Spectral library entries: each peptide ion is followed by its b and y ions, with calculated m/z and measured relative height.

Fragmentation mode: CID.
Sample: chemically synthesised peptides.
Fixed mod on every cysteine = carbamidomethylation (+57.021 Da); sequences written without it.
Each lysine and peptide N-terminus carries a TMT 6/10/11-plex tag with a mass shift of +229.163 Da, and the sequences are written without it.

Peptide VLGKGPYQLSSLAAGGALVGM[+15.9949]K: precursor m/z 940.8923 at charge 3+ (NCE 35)
<peaks>
    329.239 : 2 <b1>
    376.276 : 9 <y1>
    442.323 : 1 <b2>
    523.311 : 5 <y2>
    580.333 : 32 <y3>
    587.373 : 2 <b7(2+)>
    616.865 : 2 <y11(2+)>
    651.403 : 7 <b8(2+)>
    679.401 : 22 <y4>
    707.945 : 11 <b9(2+)>
    751.461 : 13 <b10(2+)>
    760.439 : 2 <y14(2+)>
    792.485 : 16 <y5>
    794.977 : 20 <b11(2+)>
    851.519 : 26 <b12(2+)>
    856.602 : 7 <b4>
    863.522 : 10 <y6>
    887.037 : 62 <b13(2+)>
    906.000 : 14 <y16(2+)>
    913.624 : 31 <b5>
    920.544 : 20 <y7>
    922.556 : 98 <b14(2+)>
    951.067 : 16 <b15(2+)>
    977.565 : 32 <y8>
    979.577 : 30 <b16(2+)>
    1015.096 : 40 <b17(2+)>
    1048.602 : 22 <y9>
    1071.638 : 44 <b18(2+)>
    1119.639 : 15 <y10>
    1121.172 : 100 <b19(2+)>
    1149.683 : 28 <b20(2+)>
    1161.666 : 1 <y19(2+)>
    1173.740 : 3 <b7>
    1190.177 : 2 <y20(2+)>
    1223.201 : 6 <b21(2+)>
    1232.723 : 3 <y11>
    1246.719 : 7 <y21(2+)>
    1301.798 : 3 <b8>
    1319.755 : 3 <y12>
    1406.787 : 3 <y13>
    1501.914 : 2 <b10>
    1519.872 : 1 <y14>
    1702.030 : 2 <b12>
    1773.068 : 2 <b13>
</peaks>

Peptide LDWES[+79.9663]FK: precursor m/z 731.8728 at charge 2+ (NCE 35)
<peaks>
    343.254 : 34 <b1>
    376.276 : 100 <y1>
    410.196 : 2 <y4(2+)>
    458.281 : 44 <b2>
    503.236 : 8 <y5(2+)>
    523.344 : 35 <y2>
    560.749 : 11 <y6(2+)>
    644.361 : 68 <b3>
    690.343 : 15 <y3>
    773.403 : 14 <b4>
    819.385 : 3 <y4>
    940.401 : 2 <b5>
    1005.464 : 13 <y5>
    1087.470 : 6 <b6>
    1120.491 : 6 <y6>
</peaks>

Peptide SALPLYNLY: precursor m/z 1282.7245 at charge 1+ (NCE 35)
<peaks>
    388.239 : 11 <b2>
    501.323 : 53 <b3>
    598.376 : 5 <b4>
    711.460 : 31 <b5>
    782.408 : 30 <y6>
    874.524 : 44 <b6>
    895.492 : 8 <y7>
    966.529 : 1 <y8>
    988.567 : 68 <b7>
    1101.651 : 100 <b8>
</peaks>

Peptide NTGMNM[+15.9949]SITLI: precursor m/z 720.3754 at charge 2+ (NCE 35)
<peaks>
    346.234 : 29 <y3>
    546.350 : 14 <y5>
    693.385 : 29 <y6>
    894.401 : 43 <b6>
    981.433 : 14 <b7>
    1094.517 : 100 <b8>
    1195.565 : 29 <b9>
</peaks>

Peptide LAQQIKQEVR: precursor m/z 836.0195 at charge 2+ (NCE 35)
<peaks>
    274.187 : 42 <y2>
    343.254 : 34 <b1>
    403.230 : 5 <y3>
    414.291 : 34 <b2>
    444.777 : 3 <y5(2+)>
    501.319 : 2 <y6(2+)>
    531.289 : 12 <y4>
    542.350 : 20 <b3>
    565.348 : 6 <y7(2+)>
    570.879 : 15 <b6(2+)>
    629.377 : 14 <y8(2+)>
    634.908 : 11 <b7(2+)>
    664.896 : 15 <y9(2+)>
    670.409 : 42 <b4>
    699.429 : 72 <b8(2+)>
    748.964 : 100 <b9(2+)>
    783.493 : 38 <b5>
    888.546 : 38 <y5>
    1001.630 : 29 <y6>
    1129.689 : 22 <y7>
    1140.750 : 23 <b6>
    1257.748 : 26 <y8>
    1268.809 : 18 <b7>
    1328.785 : 55 <y9>
    1397.852 : 71 <b8>
    1496.920 : 49 <b9>
</peaks>

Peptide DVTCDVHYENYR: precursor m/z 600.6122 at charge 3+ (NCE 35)
<peaks>
    175.119 : 1 <y1>
    338.182 : 2 <y2>
    345.197 : 5 <b1>
    441.199 : 43 <y6(2+)>
    444.266 : 6 <b2>
    452.225 : 9 <y3>
    490.733 : 77 <y7(2+)>
    528.753 : 37 <b7(2+)>
    545.313 : 10 <b3>
    548.246 : 6 <y8(2+)>
    581.268 : 31 <y4>
    610.284 : 6 <b8(2+)>
    628.262 : 2 <y9(2+)>
    674.806 : 11 <b9(2+)>
    678.786 : 5 <y10(2+)>
    705.344 : 4 <b4>
    728.320 : 5 <y11(2+)>
    731.827 : 9 <b10(2+)>
    744.331 : 95 <y5>
    813.359 : 8 <b11(2+)>
    820.371 : 100 <b5>
    881.390 : 21 <y6>
    919.439 : 41 <b6>
    980.458 : 2 <y7>
</peaks>

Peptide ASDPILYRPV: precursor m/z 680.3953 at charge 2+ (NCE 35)
<peaks>
    301.207 : 3 <b1>
    388.239 : 3 <b2>
    503.266 : 100 <b3>
    534.303 : 2 <y4>
    573.329 : 30 <b8(2+)>
    600.319 : 1 <b4>
    621.856 : 8 <b9(2+)>
    713.403 : 4 <b5>
    826.487 : 6 <b6>
    857.524 : 100 <y7>
    972.551 : 1 <y8>
    989.551 : 3 <b7>
    1059.583 : 2 <y9>
</peaks>

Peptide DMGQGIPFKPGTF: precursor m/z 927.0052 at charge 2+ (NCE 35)
<peaks>
    345.197 : 10 <b1>
    421.208 : 4 <y4>
    476.238 : 4 <b2>
    533.259 : 6 <b3>
    661.318 : 9 <b4>
    689.390 : 5 <y11(2+)>
    716.905 : 100 <b9(2+)>
    718.339 : 36 <b5>
    765.431 : 2 <b10(2+)>
    778.466 : 10 <y5>
    793.942 : 14 <b11(2+)>
    831.423 : 83 <b6>
    844.466 : 30 <b12(2+)>
    1022.587 : 78 <y7>
    1075.544 : 9 <b8>
    1135.671 : 4 <y8>
    1192.693 : 10 <y9>
    1377.773 : 3 <y11>
    1432.802 : 8 <b9>
    1508.813 : 4 <y12>
</peaks>

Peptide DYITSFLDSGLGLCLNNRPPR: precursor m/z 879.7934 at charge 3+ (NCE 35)
<peaks>
    345.197 : 6 <b1>
    369.224 : 10 <y3>
    377.209 : 4 <y6(2+)>
    433.751 : 1 <y7(2+)>
    508.260 : 9 <b2>
    513.767 : 2 <y8(2+)>
    570.309 : 2 <y9(2+)>
    598.819 : 5 <y10(2+)>
    621.345 : 12 <b3>
    639.369 : 1 <y5>
    683.872 : 1 <y12(2+)>
    722.392 : 7 <b4>
    727.388 : 100 <y13(2+)>
    753.411 : 8 <y6>
    784.902 : 5 <y14(2+)>
    809.424 : 6 <b5>
    841.444 : 8 <y15(2+)>
    914.978 : 4 <y16(2+)>
    956.493 : 7 <b6>
    958.494 : 8 <y17(2+)>
    1009.018 : 10 <y18(2+)>
    1026.526 : 9 <y8>
    1065.560 : 7 <y19(2+)>
    1069.577 : 10 <b7>
    1135.078 : 17 <b18(2+)>
    1139.610 : 4 <y9>
    1147.092 : 26 <y20(2+)>
    1183.604 : 4 <b19(2+)>
    1184.604 : 39 <b8>
    1196.632 : 5 <y10>
    1232.131 : 11 <b20(2+)>
    1271.636 : 2 <b9>
    1328.657 : 3 <b10>
    1441.741 : 2 <b11>
    1453.769 : 2 <y13>
    1498.763 : 2 <b12>
    1611.847 : 1 <b13>
</peaks>

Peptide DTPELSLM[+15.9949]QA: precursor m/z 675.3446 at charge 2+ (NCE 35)
<peaks>
    218.114 : 12 <y2>
    345.197 : 29 <b1>
    365.149 : 32 <y3>
    446.245 : 24 <b2>
    478.233 : 21 <y4>
    543.298 : 9 <b3>
    565.265 : 53 <y5>
    785.424 : 88 <b5>
    807.392 : 3 <y7>
    872.456 : 53 <b6>
    904.444 : 15 <y8>
    985.540 : 100 <b7>
    1005.492 : 9 <y9>
    1132.576 : 59 <b8>
</peaks>

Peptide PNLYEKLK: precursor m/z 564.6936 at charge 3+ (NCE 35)
<peaks>
    188.642 : 5 <y1(2+)>
    376.276 : 35 <y1>
    423.812 : 100 <y3(2+)>
    441.266 : 11 <b2>
    488.334 : 27 <y4(2+)>
    489.360 : 24 <y2>
    554.350 : 24 <b3>
    569.865 : 11 <y5(2+)>
    602.361 : 35 <b6(2+)>
    626.407 : 16 <y6(2+)>
    658.903 : 27 <b7(2+)>
    683.429 : 19 <y7(2+)>
    717.413 : 8 <b4>
    846.618 : 41 <y3>
    975.660 : 5 <y4>
    1138.724 : 3 <y5>
</peaks>

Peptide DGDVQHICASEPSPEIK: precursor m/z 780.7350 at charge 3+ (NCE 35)
<peaks>
    345.197 : 2 <b1>
    358.231 : 5 <y4(2+)>
    376.276 : 7 <y1>
    441.219 : 23 <b6(2+)>
    450.274 : 5 <y6(2+)>
    489.360 : 6 <y2>
    497.761 : 12 <b7(2+)>
    517.246 : 8 <b3>
    577.777 : 15 <b8(2+)>
    613.295 : 18 <b9(2+)>
    616.314 : 3 <b4>
    618.402 : 2 <y3>
    656.811 : 11 <b10(2+)>
    673.845 : 2 <y10(2+)>
    715.455 : 17 <y4>
    721.333 : 100 <b11(2+)>
    730.387 : 2 <y11(2+)>
    744.373 : 15 <b5>
    769.859 : 2 <b12(2+)>
    798.916 : 3 <y12(2+)>
    802.487 : 4 <y5>
    813.375 : 8 <b13(2+)>
    881.431 : 10 <b6>
    899.540 : 83 <y6>
    912.480 : 5 <y14(2+)>
    926.423 : 4 <b15(2+)>
    982.965 : 6 <b16(2+)>
    994.516 : 7 <b7>
    1028.583 : 5 <y7>
    1115.615 : 8 <y8>
    1186.652 : 4 <y9>
    1346.682 : 7 <y10>
    1441.658 : 4 <b11>
</peaks>

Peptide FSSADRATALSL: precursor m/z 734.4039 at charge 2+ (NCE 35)
<peaks>
    219.134 : 3 <y2>
    332.218 : 2 <y3>
    377.239 : 18 <b1>
    403.255 : 4 <y4>
    447.238 : 11 <b6(2+)>
    459.256 : 1 <y9(2+)>
    464.271 : 14 <b2>
    482.756 : 7 <b7(2+)>
    502.772 : 3 <y10(2+)>
    504.303 : 1 <y5>
    533.280 : 14 <b8(2+)>
    551.303 : 35 <b3>
    568.799 : 41 <b9(2+)>
    575.340 : 5 <y6>
    622.340 : 14 <b4>
    625.341 : 61 <b10(2+)>
    668.857 : 100 <b11(2+)>
    737.367 : 11 <b5>
    846.468 : 5 <y8>
    893.468 : 3 <b6>
    917.505 : 9 <y9>
    964.505 : 3 <b7>
    1004.537 : 18 <y10>
    1065.553 : 3 <b8>
    1091.569 : 31 <y11>
    1136.590 : 7 <b9>
    1249.674 : 8 <b10>
</peaks>

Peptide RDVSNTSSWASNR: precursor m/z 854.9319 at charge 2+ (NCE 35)
<peaks>
    289.162 : 2 <y2>
    376.194 : 6 <y3>
    386.271 : 36 <b1>
    404.191 : 13 <y7(2+)>
    447.231 : 9 <y4>
    495.264 : 2 <b7(2+)>
    501.298 : 53 <b2>
    538.780 : 6 <b8(2+)>
    555.252 : 4 <y10(2+)>
    600.367 : 11 <b3>
    631.820 : 13 <b9(2+)>
    633.310 : 13 <y5>
    667.339 : 23 <b10(2+)>
    687.399 : 8 <b4>
    710.855 : 15 <b11(2+)>
    720.342 : 15 <y6>
    767.876 : 55 <b12(2+)>
    801.442 : 21 <b5>
    807.374 : 30 <y7>
    902.489 : 4 <b6>
    908.422 : 21 <y8>
    989.521 : 8 <b7>
    1022.465 : 11 <y9>
    1076.553 : 11 <b8>
    1109.497 : 26 <y10>
    1208.565 : 100 <y11>
    1262.633 : 11 <b9>
    1323.592 : 72 <y12>
    1333.670 : 15 <b10>
    1420.702 : 6 <b11>
    1534.745 : 40 <b12>
</peaks>